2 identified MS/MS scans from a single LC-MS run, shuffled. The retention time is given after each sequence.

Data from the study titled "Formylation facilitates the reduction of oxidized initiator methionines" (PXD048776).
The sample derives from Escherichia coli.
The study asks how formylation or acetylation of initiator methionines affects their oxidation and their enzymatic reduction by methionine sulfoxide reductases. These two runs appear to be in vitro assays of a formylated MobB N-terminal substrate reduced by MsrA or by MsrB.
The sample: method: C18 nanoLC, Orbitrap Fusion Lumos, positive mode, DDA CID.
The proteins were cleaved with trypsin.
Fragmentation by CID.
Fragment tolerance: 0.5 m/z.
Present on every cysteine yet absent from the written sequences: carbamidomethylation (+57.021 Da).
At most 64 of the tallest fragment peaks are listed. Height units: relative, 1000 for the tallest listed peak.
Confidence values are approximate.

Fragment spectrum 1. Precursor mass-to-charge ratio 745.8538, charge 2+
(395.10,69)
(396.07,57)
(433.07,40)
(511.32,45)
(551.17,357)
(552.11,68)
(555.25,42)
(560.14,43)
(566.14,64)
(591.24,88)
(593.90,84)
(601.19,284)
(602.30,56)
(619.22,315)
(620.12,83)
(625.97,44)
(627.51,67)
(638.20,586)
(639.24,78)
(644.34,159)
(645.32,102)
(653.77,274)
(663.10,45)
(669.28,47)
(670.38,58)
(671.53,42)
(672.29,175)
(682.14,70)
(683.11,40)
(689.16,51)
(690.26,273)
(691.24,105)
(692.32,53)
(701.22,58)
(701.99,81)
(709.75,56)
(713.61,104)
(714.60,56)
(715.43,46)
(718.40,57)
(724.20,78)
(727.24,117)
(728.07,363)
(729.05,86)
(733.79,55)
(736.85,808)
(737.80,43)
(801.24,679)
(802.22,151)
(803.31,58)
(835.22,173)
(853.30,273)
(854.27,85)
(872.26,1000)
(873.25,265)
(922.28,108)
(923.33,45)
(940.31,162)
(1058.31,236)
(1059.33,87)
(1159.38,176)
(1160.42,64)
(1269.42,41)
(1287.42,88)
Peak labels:
ion	m/z
b4	433.07
y5	551.17
y5 isotope	552.11
a5	591.24
b5-H2O	601.19
b5-H2O isotope	602.30
b5	619.22
b5 isotope	620.12
y6	638.20
y6 isotope	639.24
y11++	653.77
b6-H2O	672.29
y12++	689.16
b6	690.26
b6 isotope	691.24
precursor-H2O++	736.85
y7	801.24
y7 isotope	802.22
b7-H2O	835.22
b7	853.30
y8	872.26
y8 isotope	873.25
b8-H2O	922.28
b8	940.31
y9	1058.31
y9 isotope	1059.33
y10	1159.38
y10 isotope	1160.42
b11-H2O	1269.42
b11	1287.42
Best candidate: IAM[Oxidation]TWAYSPSYGK
Posterior probability: 0.99
Recorded at 57.6 min

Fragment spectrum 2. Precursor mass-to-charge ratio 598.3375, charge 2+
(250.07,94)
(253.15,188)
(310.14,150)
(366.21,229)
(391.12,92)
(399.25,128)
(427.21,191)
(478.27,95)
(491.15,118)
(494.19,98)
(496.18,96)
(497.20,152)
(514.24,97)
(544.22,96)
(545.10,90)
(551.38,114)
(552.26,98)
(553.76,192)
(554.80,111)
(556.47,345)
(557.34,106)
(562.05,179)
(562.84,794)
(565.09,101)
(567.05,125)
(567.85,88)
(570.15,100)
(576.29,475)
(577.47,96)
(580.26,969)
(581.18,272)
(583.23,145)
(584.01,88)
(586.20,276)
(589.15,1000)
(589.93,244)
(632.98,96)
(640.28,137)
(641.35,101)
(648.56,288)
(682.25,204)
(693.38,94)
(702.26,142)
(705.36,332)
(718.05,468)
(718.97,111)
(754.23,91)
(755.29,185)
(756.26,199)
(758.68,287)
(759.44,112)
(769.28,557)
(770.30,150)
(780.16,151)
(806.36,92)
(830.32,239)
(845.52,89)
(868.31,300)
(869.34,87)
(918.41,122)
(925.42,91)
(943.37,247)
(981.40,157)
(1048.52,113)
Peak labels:
ion	m/z
y2	253.15
b3-H2O	310.14
y3	366.21
a4	399.25
b4	427.21
y9++	491.15
y4	494.19
b5-H2O	496.18
b5	514.24
b6-H2O	583.23
precursor-H2O++	589.15
y6	682.25
b7	702.26
y7	769.28
y7 isotope	770.30
b8	830.32
y8	868.31
y8 isotope	869.34
b9-H2O	925.42
b9	943.37
y9	981.40
Best candidate: ITIVSSTQIPH
Posterior probability: 0.99
Recorded at 56.8 min